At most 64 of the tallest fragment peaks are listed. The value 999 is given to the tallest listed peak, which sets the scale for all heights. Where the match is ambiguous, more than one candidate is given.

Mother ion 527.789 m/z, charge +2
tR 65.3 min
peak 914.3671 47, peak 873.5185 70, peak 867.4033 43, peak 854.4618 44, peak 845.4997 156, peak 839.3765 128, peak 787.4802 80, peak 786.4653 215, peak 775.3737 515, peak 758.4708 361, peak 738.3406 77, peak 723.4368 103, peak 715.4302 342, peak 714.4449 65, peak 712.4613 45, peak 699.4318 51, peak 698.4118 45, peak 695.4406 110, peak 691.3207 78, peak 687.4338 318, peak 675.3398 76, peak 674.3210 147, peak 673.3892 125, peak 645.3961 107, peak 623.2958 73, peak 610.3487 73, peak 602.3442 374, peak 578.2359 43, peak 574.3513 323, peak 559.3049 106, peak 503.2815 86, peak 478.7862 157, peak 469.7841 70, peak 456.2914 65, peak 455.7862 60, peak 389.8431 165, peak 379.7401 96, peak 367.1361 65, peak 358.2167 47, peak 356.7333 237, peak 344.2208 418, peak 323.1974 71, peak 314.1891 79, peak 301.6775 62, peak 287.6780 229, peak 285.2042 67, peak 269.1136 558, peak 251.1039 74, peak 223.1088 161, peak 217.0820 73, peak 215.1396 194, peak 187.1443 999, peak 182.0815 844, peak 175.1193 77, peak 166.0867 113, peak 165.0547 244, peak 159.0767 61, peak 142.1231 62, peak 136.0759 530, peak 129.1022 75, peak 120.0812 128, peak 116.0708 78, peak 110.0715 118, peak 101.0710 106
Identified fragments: y1 182.0815 | y2 269.1136 | b2 285.2042 | b4 503.2815 | b5 602.3442 | b5^2 301.6775 | b6 715.4302 | b6^2 358.2167 | b7 786.4653 | y2-18 251.1039 | b6-17 698.4118 | a5 574.3513 | a6 687.4338 | a7 758.4708 | immonium Y 136.0759
Proposed sequence: KRMSVLASY (very high, 99%)
PTMs: none | Molecular formula: C46H79N13O13S | Theoretical neutral mass: 1053.5641 Da | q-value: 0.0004 | Observed mass: 1053.563 Da | Stretches of unproven order: K1-R2, M3-S4

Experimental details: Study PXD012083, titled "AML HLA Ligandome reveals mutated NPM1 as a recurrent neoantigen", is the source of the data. The material is from Homo sapiens. Sample details: material: peripheral blood mononuclear cells; clinical group: acute myeloid leukemia; extract: HLA-bound peptides (immunoprecipitation). A protease was not used on the sample before the peptides were measured. The fragmentation method was HCD.